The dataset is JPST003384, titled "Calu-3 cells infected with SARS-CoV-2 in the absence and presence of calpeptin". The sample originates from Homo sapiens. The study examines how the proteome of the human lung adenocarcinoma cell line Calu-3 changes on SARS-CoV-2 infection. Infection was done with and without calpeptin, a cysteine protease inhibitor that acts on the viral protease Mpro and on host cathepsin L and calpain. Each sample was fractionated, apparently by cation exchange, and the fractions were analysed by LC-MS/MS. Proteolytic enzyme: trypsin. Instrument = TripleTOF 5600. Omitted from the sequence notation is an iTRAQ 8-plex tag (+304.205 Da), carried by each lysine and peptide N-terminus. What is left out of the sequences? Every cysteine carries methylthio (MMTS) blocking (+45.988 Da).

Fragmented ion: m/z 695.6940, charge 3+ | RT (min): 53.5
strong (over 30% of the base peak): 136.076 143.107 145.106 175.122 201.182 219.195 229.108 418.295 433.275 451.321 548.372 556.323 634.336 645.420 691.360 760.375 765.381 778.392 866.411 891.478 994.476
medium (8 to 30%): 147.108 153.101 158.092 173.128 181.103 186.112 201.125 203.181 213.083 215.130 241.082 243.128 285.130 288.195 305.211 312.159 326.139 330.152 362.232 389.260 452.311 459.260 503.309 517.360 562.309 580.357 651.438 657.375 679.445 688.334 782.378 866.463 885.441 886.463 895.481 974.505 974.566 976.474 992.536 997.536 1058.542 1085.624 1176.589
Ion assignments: 175.122 [y1 +R]; 634.336 [y5]; 765.381 [y6 +M]; 866.411 [y7 +T]; 994.476 [y8 +Q]; 433.275 [b1 +Q]; 562.309 [b2 +E]; 691.360 [b3 +E]; 778.392 [b4 +S]; 891.478 [b5 +I]; 992.536 [b6 +T]; 158.092 [y1-NH3]; 976.474 [y8-H2O]; 1176.589 [y10-H2O]; 760.375 [b4-H2O]; 974.505 [b6-H2O]
Candidates:
- QEESITVQTMMNTLR (prob. 0.99)
Modifications: only the fixed ones
Calculated mass: 2084.0549 Da
Error: +2.5 ppm
Intensity explained: 31%
Bonds covered: 11 of 14
Neutral mass: 2084.060 Da